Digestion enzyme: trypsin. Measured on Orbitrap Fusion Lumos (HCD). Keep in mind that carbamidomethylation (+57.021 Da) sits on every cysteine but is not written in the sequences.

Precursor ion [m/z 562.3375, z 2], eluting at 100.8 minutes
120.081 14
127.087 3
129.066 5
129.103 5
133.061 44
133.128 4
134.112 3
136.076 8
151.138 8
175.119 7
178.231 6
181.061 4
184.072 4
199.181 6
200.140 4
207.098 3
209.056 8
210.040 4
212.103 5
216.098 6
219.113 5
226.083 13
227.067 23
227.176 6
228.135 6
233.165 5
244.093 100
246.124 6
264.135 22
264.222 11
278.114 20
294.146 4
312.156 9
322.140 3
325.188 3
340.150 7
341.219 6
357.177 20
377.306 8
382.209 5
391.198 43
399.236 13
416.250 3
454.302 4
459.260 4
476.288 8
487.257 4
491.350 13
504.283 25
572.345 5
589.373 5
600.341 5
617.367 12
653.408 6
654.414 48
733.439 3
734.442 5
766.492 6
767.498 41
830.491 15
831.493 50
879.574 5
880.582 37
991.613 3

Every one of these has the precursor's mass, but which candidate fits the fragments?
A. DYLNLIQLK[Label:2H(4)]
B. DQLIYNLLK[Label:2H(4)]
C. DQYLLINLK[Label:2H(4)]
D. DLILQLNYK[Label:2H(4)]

B, namely DQLIYNLLK[Label:2H(4)]. Matched ions (b and y): 2 for A, 9 for B, 5 for C and 1 for D.

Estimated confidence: 0.99
Labelled peaks: {"151.138": "y(1)", "264.222": "y(2)", "377.306": "y(3)", "491.350": "y(4)", "654.414": "y(5)", "767.498": "y(6)", "880.582": "y(7)", "244.093": "b(2)", "357.177": "b(3)", "133.128": "y(1)-H2O", "134.112": "y(1)-NH3", "991.613": "y(8)-NH3", "226.083": "b(2)-H2O", "227.067": "b(2)-NH3", "340.150": "b(3)-NH3", "216.098": "a(2)", "199.181": "internal LI-CO", "200.140": "internal NL-CO", "227.176": "internal LI", "228.135": "internal NL", "278.114": "internal YN", "341.219": "internal NLL", "391.198": "internal IYN", "504.283": "internal LIYN", "136.076": "immonium Y"}